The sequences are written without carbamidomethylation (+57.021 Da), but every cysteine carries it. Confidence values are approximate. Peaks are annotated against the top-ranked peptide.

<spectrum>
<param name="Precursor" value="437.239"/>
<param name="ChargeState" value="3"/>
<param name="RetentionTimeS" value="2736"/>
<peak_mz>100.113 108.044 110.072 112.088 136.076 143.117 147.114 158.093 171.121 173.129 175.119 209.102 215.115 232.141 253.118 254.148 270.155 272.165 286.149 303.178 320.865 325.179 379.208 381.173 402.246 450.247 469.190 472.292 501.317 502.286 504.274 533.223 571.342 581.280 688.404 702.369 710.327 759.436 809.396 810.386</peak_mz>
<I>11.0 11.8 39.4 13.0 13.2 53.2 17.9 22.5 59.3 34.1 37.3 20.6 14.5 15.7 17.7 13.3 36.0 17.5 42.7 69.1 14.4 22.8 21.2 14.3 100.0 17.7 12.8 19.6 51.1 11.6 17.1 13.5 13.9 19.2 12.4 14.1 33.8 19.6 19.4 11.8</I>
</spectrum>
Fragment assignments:
* 175.119 = y(1) +R
* 232.141 = y(2) +G
* 303.178 = y(3) +A
* 402.246 = y(4) +V
* 501.317 = y(5) +V
* 379.208 = b(3) +IQH
* 450.247 = b(4) +A
* 581.280 = b(5) +M
* 710.327 = b(6) +E
* 809.396 = b(7) +V
* 504.274 = b(9) 2+ +VV
* 158.093 = y(1)-NH3
* 215.115 = y(2)-NH3
* 286.149 = y(3)-NH3
* 209.102 = HA internal
* 469.190 = HAME internal
* 110.072 = imm. H
* 112.088 = imm. R-NH3
Ranked matches:
* IQHAMEVVVAGR: 0.99
Mods: none | Theoretical neutral mass: 1308.6972 Da | Explained intensity: 56% | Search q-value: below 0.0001 | Protein match: ABC transporter, ATP-binding/permease protein (SP_2073, A0A0H2US37) | Location: 524-535 | Organism: Streptococcus pneumoniae | Order taken from the database: I1-H3

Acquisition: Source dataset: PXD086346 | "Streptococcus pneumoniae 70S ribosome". Species of origin: Streptococcus pneumoniae TIGR4. Sample conditions: strain: TIGR4; material: purified 70S ribosome; genotype: wild type; extract: in-gel trypsin digest, three gel slices. The digesting enzyme was trypsin. These spectra were measured on Q Exactive HF.